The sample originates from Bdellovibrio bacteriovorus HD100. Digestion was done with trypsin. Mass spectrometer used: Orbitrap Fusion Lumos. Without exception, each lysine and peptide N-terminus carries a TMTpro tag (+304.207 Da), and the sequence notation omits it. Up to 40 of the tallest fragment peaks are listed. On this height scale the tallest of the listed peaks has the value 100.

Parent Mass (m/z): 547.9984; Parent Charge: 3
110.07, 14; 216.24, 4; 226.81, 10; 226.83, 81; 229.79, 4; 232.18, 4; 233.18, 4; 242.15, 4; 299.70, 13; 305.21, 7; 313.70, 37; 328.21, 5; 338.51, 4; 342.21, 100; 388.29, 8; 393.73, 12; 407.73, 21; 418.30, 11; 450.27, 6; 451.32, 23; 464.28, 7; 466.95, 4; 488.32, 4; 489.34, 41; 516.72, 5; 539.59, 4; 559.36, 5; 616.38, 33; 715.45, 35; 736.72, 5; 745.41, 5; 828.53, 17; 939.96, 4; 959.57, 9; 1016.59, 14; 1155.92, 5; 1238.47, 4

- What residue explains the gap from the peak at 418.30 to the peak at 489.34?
  Gap 71.04: alanine (A), residue mass 71.04.

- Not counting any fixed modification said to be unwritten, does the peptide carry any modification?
  No, none to report.

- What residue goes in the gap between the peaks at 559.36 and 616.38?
  The gap comes to 57.02. The residue that fits is glycine (G), residue mass 57.02.

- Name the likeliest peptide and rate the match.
  IAHGMIVGALISR, high

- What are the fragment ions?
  [(110.07, "H immonium"), (242.15, "internal GAL"), (305.21, "cleaved tag"), (313.70, "b3++"), (342.21, "b4++"), (407.73, "b5++"), (418.30, "b1"), (464.28, "b6++"), (488.32, "y4"), (489.34, "b2"), (559.36, "y5"), (616.38, "y6"), (715.45, "y7"), (828.53, "y8"), (959.57, "y9"), (1016.59, "y10")]

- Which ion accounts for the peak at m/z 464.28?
  m/z: 464.28 | Ion: b6++ | Description: the first 6 residues (IAHGMI), charge 2+